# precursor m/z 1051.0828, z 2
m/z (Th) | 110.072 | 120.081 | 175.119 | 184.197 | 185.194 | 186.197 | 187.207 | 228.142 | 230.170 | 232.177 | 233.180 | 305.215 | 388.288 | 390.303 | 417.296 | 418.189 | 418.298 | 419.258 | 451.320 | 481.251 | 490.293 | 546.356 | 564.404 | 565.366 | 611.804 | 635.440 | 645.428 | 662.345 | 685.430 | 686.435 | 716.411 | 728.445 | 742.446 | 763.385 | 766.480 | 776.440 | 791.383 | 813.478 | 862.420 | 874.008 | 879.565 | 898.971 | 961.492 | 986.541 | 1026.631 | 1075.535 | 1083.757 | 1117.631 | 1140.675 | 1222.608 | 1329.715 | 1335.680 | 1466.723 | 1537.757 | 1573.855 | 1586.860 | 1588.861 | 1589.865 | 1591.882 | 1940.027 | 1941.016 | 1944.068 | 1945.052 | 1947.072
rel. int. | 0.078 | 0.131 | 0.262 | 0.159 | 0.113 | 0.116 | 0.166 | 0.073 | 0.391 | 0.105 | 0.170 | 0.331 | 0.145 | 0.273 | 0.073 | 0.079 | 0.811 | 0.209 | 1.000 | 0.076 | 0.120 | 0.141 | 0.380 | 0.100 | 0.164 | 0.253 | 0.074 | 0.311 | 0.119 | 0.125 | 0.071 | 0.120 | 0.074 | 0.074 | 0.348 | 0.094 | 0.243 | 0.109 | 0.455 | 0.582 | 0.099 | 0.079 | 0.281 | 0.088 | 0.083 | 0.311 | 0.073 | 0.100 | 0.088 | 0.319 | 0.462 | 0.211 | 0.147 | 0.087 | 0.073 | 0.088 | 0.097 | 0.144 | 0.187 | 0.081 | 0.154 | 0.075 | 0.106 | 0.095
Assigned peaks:
* 451.320 = y1 +K(tmtpro)
* 564.404 = y2 +I
* 635.440 = y3 +A
* 766.480 = y4 +M
* 879.565 = y5 +I
* 1026.631 = y6 +F
* 1140.675 = y7 +N
* 419.258 = b1 +(tmtpro)-N
* 490.293 = b2 +A
* 662.345 = b4 +GD
* 791.383 = b5 +E
* 862.420 = b6 +A
* 961.492 = b7 +V
* 1075.535 = b8 +N
* 1222.608 = b9 +F
* 1335.680 = b10 +I
* 1466.723 = b11 +M
* 1537.757 = b12 +A
* 763.385 = a5
* 120.081 = imm(F)
* 305.215 = cleaved tag
Candidate sequences:
1. (tmtpro)-NAGDEAVNFIMAIK(tmtpro) [very strong]
Formula: C81[13C]14H155N19[15N]4O27S
Explained intensity: 45%
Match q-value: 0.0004
Species: Homo sapiens
Neutral mass: 2100.151 Da

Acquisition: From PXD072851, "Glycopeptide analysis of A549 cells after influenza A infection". Protease used: trypsin. The experiment used HCD for fragmentation.